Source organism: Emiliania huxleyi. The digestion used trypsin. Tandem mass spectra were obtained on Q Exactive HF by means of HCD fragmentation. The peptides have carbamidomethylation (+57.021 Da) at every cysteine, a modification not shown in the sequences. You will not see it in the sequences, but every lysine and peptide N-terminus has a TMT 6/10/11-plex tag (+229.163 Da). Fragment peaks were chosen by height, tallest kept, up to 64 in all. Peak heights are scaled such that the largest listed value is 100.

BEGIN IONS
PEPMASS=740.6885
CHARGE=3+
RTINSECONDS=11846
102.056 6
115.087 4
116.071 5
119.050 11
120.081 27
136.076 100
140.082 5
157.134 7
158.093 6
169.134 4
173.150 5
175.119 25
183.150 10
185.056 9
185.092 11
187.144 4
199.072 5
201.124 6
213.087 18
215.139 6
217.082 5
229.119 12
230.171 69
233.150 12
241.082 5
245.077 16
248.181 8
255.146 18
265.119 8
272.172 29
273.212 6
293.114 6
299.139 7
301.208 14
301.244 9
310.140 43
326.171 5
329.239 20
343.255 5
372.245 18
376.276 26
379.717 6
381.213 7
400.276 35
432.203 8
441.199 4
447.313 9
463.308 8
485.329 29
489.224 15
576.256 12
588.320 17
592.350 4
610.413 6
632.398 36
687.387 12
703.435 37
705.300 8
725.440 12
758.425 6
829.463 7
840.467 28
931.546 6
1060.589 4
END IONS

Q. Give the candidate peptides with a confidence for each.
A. AALFAIDEYYEESGCPR
Certainty: 0.99
Alternatives: none

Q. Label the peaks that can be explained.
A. 102.056 [immonium E] | 120.081 [immonium F] | 136.076 [immonium Y] | 158.093 [y1-17] | 175.119 [y1] | 199.072 [internal-ES-18] | 201.124 [internal-ID-28] | 217.082 [internal-ES] | 229.119 [internal-ID] | 230.171 [whole tag] | 245.077 [internal-DE] | 255.146 [y2-17] | 265.119 [internal-EY-28] | 272.172 [y2] | 273.212 [a1] | 293.114 [internal-EY] | 301.208 [b1] | 372.245 [b2] | 432.203 [y3] | 485.329 [b3] | 489.224 [y4] | 576.256 [y5] | 632.398 [b4] | 703.435 [b5] | 705.300 [y6] | 931.546 [b7] | 1060.589 [b8]
Probably co-isolated: TAADVAALTPIDDFESK, 3+, precursor 741.41. Ions: 376.276 [y1] | 463.308 [y2] | 588.320 [b4] | 592.350 [y3] | 687.387 [b5] | 758.425 [b6] | 829.463 [b7]